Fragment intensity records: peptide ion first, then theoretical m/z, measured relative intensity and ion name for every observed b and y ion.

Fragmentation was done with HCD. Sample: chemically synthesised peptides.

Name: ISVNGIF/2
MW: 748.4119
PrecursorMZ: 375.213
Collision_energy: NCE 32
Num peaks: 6
166.09 93 y1
201.12 100 b2
279.17 5 y2
471.26 42 b5
549.30 3 y5
584.34 10 b6

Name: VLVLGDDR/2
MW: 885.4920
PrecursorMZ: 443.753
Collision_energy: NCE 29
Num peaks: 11
175.12 12 y1
213.16 73 b2
288.14 1 y5^2+
290.15 33 y2
312.23 14 b3
337.68 2 y6^2+
405.17 2 y3
462.19 41 y4
575.28 67 y5
674.35 100 y6
787.43 14 y7

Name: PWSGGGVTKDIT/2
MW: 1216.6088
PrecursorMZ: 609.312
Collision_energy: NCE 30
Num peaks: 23
120.07 12 y1
233.15 8 y2
284.14 77 b2
371.17 17 b3
428.19 3 b4
435.73 1 b9^2+
476.27 11 y4
485.21 2 b5
493.24 100 b10^2+
542.24 3 b6
549.78 32 b11^2+
560.79 3 y11^2+
577.32 12 y5
641.30 11 b7
733.41 3 y7
742.35 8 b8
790.43 7 y8
847.45 14 y9
870.45 6 b9
934.48 67 y10
985.47 16 b10
1098.56 5 b11
1120.56 15 y11

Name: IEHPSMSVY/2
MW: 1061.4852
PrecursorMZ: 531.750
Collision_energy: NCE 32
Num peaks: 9
182.08 100 y1
243.13 1 b2
281.15 7 y2
380.19 43 b3
391.68 3 b7^2+
564.28 6 b5
695.32 13 b6
782.35 41 b7
881.42 14 b8

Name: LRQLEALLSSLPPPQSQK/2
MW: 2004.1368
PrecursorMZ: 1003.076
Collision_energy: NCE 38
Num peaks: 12
147.11 23 y1
362.20 30 y3
587.31 51 y5
640.38 22 b5
684.37 100 y6
711.41 20 b6
781.42 84 y7
824.50 28 b7
937.58 13 b8
1024.61 10 b9
1111.65 63 b10
1224.73 54 b11

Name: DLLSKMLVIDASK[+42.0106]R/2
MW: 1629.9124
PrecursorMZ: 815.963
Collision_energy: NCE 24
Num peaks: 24
175.12 5 y1
229.12 27 b2
342.20 22 b3
429.23 27 b4
432.26 11 y3
503.29 48 y4
557.33 15 b5
601.85 27 y10^2+
618.32 37 y5
645.37 53 y11^2+
688.37 33 b6
701.91 48 y12^2+
731.40 77 y6
758.45 42 y13^2+
801.45 42 b7
830.47 73 y7
900.52 39 b8
943.56 63 y8
1013.61 23 b9
1074.60 100 y9
1128.63 29 b10
1199.67 5 b11
1202.69 13 y10
1289.72 24 y11

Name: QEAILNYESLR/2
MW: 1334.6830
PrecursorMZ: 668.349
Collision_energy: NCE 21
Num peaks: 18
175.12 4 y1
258.11 23 b2
288.20 1 y2
329.15 20 b3
375.24 10 y3
442.23 18 b4
447.74 3 y7^2+
504.28 19 y4
539.80 5 y9^2+
555.31 7 b5
667.34 28 y5
669.36 5 b6
781.38 63 y6
832.42 2 b7
894.47 100 y7
1007.55 18 y8
1078.59 29 y9
1207.63 1 y10

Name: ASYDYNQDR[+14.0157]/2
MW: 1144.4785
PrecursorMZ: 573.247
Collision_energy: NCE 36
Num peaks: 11
159.08 18 b2
189.13 35 y1
304.16 9 y2
355.17 1 y5^2+
432.22 17 y3
437.17 4 b4
546.26 49 y4
709.33 86 y5
824.35 100 y6
987.42 28 y7
1074.45 6 y8

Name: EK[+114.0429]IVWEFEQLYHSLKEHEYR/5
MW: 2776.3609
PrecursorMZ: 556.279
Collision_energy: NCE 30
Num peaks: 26
175.12 8 y1
302.65 9 y4^2+
338.18 13 y2
372.19 19 b2
454.56 6 y10^3+
485.27 29 b3
531.27 28 y8^2+
534.94 18 y12^3+
572.95 10 b12^3+
577.95 23 y13^3+
599.80 43 y9^2+
604.28 11 y4
626.98 100 y14^3+
669.99 36 y15^3+
681.33 64 y10^2+
732.02 10 y16^3+
733.33 10 y5
737.88 44 y11^2+
770.42 22 b5
801.90 49 y12^2+
861.42 10 y6
866.43 39 y13^2+
899.46 9 b6
939.96 39 y14^2+
1004.48 11 y15^2+
1061.54 9 y8

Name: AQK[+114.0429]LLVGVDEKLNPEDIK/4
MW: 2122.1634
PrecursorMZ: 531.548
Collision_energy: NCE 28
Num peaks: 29
147.11 6 y1
200.10 5 b2
260.20 21 y2
278.17 2 b4^2+
301.16 1 y5^2+
334.71 4 b5^2+
375.22 3 y3
384.24 2 b6^2+
433.90 2 y11^3+
442.24 4 b3
478.77 3 y8^2+
485.93 2 y13^3+
504.27 1 y4
543.30 8 y9^2+
555.32 15 b4
600.81 35 y10^2+
601.32 36 y5
642.03 7 y16^3+
650.34 13 y11^2+
668.41 34 b5
678.85 100 y12^2+
715.36 8 y6
728.39 31 y13^2+
767.48 4 b6
784.93 5 y14^2+
824.50 5 b7
828.45 8 y7
956.54 2 y8
1200.61 1 y10

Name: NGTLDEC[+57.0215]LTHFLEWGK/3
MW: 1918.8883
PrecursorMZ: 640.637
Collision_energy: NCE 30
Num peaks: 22
147.11 27 y1
172.07 20 b2
204.13 38 y2
273.12 17 b3
390.21 42 y3
458.74 11 y7^2+
509.26 9 y8^2+
519.26 14 y4
565.80 5 y9^2+
632.34 22 y5
645.82 19 y10^2+
701.33 26 b12^2+
710.34 32 y11^2+
767.85 100 y12^2+
779.41 29 y6
824.40 61 y13^2+
874.92 10 y14^2+
903.43 16 y15^2+
916.47 24 y7
1017.52 31 y8
1130.60 13 y9
1290.63 4 y10

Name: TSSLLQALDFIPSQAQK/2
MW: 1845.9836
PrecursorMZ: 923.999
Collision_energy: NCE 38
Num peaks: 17
147.11 4 y1
189.09 5 b2
275.17 5 y2
276.12 8 b3
346.21 13 y3
389.20 7 b4
474.27 7 y4
502.29 4 b5
561.30 7 y5
630.35 1 b6
658.35 100 y6
701.38 3 b7
771.44 10 y7
918.50 5 y8
1033.53 6 y9
1146.62 5 y10
1217.65 4 y11

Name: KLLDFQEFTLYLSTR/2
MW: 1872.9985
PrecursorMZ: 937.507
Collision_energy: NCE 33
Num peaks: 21
175.12 54 y1
242.19 51 b2
276.17 22 y2
355.27 81 b3
363.20 76 y3
470.30 100 b4
476.28 68 y4
617.37 38 b5
639.35 78 y5
745.42 19 b6
752.43 49 y6
853.48 81 y7
874.47 16 b7
1000.55 100 y8
1021.54 8 b8
1122.58 8 b9
1129.59 100 y9
1235.67 5 b10
1257.65 78 y10
1404.72 38 y11
1519.74 5 y12

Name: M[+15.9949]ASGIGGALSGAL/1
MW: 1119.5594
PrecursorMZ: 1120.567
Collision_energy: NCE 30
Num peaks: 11
219.08 69 b2
306.11 32 b3
363.13 67 b4
460.28 24 y5
476.22 74 b5
533.24 39 b6
590.26 28 b7
645.36 34 y8
661.30 100 b8
774.38 39 b9
989.47 34 b12